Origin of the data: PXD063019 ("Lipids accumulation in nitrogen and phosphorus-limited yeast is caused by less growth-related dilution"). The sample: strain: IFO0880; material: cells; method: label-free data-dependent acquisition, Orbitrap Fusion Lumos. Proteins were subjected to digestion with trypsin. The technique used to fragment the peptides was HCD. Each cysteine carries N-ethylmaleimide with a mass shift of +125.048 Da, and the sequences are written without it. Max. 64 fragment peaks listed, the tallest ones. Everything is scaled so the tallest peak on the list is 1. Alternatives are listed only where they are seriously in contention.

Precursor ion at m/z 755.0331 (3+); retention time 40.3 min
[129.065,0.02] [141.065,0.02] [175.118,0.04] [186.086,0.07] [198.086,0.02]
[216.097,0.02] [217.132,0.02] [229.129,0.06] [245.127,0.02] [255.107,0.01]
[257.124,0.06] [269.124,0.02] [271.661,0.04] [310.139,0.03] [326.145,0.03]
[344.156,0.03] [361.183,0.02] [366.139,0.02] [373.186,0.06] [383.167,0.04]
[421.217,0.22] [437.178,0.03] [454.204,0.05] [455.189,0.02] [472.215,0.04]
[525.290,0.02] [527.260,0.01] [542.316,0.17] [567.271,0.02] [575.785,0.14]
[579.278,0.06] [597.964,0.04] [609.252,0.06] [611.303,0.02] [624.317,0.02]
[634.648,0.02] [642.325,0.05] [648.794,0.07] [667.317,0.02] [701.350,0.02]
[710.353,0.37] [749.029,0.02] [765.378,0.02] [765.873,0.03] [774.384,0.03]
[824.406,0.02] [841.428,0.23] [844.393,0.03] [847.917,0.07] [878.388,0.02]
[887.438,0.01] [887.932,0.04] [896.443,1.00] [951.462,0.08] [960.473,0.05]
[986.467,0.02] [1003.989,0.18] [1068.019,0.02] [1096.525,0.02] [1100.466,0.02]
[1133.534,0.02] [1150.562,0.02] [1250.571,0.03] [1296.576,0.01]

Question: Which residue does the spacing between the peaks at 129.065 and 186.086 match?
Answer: With a residue mass of 57.021, glycine (G) matches the gap of 57.021.

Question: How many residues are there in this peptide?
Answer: 22 residues.

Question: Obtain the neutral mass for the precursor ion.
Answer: A neutral mass of 2262.077 Da follows from (m/z − 1.00728) × 3.

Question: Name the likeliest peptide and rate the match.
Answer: AGGASQPFQPTAPPDPSDPNRR [99%]

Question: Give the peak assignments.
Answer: 129.07 b2 | 175.12 y1 | 186.09 b3 | 198.09 int SQ-H2O | 216.10 int SQ | 217.13 int PF-CO | 229.13 a4 | 245.13 int PF | 257.12 b4 | 271.66 y4(2+) | 310.14 int PPD | 326.15 b5-H2O | 344.16 b5 | 373.19 int QPF | 421.22 y7(2+) | 454.20 b6-H2O | 455.19 b6-NH3 | 472.22 b6 | 525.29 y4-NH3 | 527.26 y9(2+) | 542.32 y4 | 567.27 y10-NH3(2+) | 575.79 y10(2+) | 579.28 int PTAPPD | 609.25 int PPDPSD | 611.30 y11(2+) | 642.33 int PFQPTA | 667.32 int PSDPNR | 701.35 y13-H2O(2+) | 710.35 y13(2+) | 749.03 precursor-H2O(3+) | 765.38 y14-H2O(2+) | 765.87 y14-NH3(2+) | 774.38 y14(2+) | 824.41 y7-NH3 | 841.43 y7 | 844.39 b9 | 847.92 y15(2+) | 887.44 y16-H2O(2+) | 887.93 y16-NH3(2+) | 896.44 y16(2+) | 951.46 y17-H2O(2+) | 960.47 y17(2+) | 1003.99 y18(2+) | 1068.02 y20(2+) | 1096.53 y21(2+) | 1133.53 y10-NH3 | 1150.56 y10